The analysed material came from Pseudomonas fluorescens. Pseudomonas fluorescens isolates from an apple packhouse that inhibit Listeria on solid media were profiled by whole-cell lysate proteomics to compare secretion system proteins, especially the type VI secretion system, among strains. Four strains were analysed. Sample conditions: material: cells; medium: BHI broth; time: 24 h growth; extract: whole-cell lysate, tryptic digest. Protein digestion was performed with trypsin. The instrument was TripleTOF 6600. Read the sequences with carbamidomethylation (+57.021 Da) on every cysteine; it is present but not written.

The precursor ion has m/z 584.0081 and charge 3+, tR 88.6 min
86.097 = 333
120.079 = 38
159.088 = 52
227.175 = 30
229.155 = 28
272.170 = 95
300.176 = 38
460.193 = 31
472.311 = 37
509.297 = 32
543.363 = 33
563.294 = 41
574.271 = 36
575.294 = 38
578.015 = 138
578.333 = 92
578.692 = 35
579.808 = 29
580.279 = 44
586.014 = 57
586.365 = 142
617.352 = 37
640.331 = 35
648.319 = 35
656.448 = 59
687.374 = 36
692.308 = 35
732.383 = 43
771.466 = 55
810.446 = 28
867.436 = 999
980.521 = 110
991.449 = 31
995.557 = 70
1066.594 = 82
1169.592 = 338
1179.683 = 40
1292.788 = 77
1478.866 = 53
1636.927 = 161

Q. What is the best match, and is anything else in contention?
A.
1) LGTSVLIASHDLALIAR (confident, 99%)

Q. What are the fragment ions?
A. 86.097 = L/I immonium, 543.363 = y5, 578.015 = precursor-18^3, 578.333 = precursor-17^3, 656.448 = y6, 771.466 = y7, 810.446 = y16-17^2, 995.557 = y9, 1066.594 = y10, 1179.683 = y11, 1292.788 = y12, 1478.866 = y14, 1636.927 = y16

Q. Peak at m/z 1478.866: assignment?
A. That peak, m/z 1478.866, is y14: the last 14 residues (SVLIASHDLALIAR), charge 1+.

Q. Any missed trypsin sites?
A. None.

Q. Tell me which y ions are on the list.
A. y5, y6, y7, y9, y10, y11, y12, y14 and y16.

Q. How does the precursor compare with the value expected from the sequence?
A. Against the calculated m/z of 584.0122, the error is -7.1 ppm.